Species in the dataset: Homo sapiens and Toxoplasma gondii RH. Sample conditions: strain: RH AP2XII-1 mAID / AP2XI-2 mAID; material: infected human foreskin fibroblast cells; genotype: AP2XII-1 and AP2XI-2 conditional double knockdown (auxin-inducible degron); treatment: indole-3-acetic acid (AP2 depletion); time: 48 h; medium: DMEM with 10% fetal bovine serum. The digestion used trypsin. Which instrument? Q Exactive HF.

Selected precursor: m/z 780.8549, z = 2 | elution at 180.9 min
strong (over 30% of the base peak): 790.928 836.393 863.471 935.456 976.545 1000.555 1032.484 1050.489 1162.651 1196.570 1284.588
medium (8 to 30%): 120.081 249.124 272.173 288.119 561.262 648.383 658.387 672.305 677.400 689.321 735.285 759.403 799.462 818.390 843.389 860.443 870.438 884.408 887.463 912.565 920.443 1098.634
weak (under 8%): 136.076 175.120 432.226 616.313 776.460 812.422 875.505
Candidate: EFSFDVFQEEQR
Reliability: confident, 99%
Modified residues: none | Molecular formula: C70H97N17O24 | Precursor mass error: +3.8 ppm | Explained intensity: 47% | Backbone bonds with an ion: 8 of 11 | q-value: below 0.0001 | Measured neutral mass: 1559.695 Da
Matched peaks: {"y1": 175.120, "y3": 432.226, "y4": 561.262, "y5": 689.321, "y6": 836.393, "y7": 935.456, "y8": 1050.489, "y10": 1284.588, "y5-NH3": 672.305, "y6-H2O": 818.390, "y8-H2O": 1032.484, "a2": 249.124, "imm F": 120.081}